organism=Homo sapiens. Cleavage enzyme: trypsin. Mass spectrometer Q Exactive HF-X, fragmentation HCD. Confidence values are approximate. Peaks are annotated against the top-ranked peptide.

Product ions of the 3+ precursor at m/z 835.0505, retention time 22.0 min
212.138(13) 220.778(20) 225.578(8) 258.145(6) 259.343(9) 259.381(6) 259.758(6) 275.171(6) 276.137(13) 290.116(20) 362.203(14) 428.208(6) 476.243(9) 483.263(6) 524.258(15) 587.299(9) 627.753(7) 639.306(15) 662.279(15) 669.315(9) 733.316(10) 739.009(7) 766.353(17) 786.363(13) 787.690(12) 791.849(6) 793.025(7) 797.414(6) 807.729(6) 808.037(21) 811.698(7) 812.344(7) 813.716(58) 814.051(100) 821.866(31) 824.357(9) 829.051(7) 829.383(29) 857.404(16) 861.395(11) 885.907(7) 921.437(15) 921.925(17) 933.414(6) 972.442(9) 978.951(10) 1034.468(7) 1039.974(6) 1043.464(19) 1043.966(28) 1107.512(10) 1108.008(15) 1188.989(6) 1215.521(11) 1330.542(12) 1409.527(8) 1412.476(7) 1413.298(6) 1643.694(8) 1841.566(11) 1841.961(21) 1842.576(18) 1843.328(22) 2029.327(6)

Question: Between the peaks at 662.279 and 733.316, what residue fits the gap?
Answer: Between the peaks lies a gap of 71.037, matching alanine (A), for which the residue mass is 71.037.

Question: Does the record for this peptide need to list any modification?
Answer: Yes; oxidation on M3.

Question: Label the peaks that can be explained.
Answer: 275.171 y2, 362.203 y3, 476.243 y4, 639.306 y5, 786.363 y6, 857.404 y7, 972.442 y8, 1215.521 y10, 1330.542 y11, 821.866 y14 2+, 885.907 y15 2+, 921.437 y16 2+, 978.951 y17 2+, 1043.464 y18 2+, 1107.512 y19 2+, 787.690 y20 3+, 290.116 b3, 662.279 b6, 733.316 b7, 587.299 b11 2+, 766.353 b14 2+, 258.145 y2-NH3, 1034.468 y18-H2O 2+, 669.315 b7-CH4SO, 797.414 b8-CH4SO, 813.716 prec-CH4SO 3+, 829.051 prec-H2O 3+, 829.383 prec-NH3 3+, 814.051 prec-CH4SO 3+ 13C, 1043.966 y18 2+ 13C, 1108.008 y19 2+ 13C

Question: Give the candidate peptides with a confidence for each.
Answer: AAM(+15.99)KEDAKPSKDNEDAFYNSQK [99%]